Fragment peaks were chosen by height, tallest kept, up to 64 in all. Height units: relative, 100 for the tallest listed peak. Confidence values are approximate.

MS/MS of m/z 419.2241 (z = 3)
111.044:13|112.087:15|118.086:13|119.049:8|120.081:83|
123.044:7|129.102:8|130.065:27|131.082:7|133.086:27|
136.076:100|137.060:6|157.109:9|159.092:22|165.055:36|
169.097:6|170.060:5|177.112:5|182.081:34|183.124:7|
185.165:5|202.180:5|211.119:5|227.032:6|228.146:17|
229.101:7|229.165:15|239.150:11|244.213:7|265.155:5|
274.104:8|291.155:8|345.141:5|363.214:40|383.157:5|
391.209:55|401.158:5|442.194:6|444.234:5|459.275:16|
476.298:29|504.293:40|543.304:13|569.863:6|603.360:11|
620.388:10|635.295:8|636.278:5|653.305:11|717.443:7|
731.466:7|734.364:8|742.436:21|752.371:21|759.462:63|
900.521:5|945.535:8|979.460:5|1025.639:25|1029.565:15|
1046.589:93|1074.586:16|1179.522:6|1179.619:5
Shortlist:
  RAYLVRWEY (confident)
Mass error: -0.4 ppm; Explained intensity: 57%; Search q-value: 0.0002; Source protein: Nucleoporin NUP188 (NUP188, Q5SRE5); Location: 526-534; Protein's organism: Homo sapiens; Order taken from the database: R1-A2
Fragment annotation: 112.087 (imm. R-NH3), 136.076 (imm. Y), 159.092 (imm. W), 182.081 (y1), 211.119 (b2-NH3), 228.146 (b2), 363.214 (a3), 391.209 (b3), 476.298 (a4), 504.293 (b4), 603.360 (b5), 635.295 (y4-H2O), 636.278 (y4-NH3), 653.305 (y4), 731.466 (a6), 734.364 (y5-H2O), 742.436 (b6-NH3), 752.371 (y5), 759.462 (b6), 945.535 (b7), 1046.589 (a8), 1074.586 (b8)

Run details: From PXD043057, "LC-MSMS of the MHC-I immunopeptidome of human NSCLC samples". Organism: Homo sapiens. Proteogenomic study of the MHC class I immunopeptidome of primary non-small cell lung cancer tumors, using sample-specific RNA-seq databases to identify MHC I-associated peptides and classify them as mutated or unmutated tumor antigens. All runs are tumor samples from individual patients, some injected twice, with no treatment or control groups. Sample details: material: lung tumor tissue; clinical group: non-small cell lung carcinoma; extract: MHC class I immunoprecipitation (W6/32), eluted peptides. The peptides were not produced by a protease digestion step. Data were collected on orbitrap.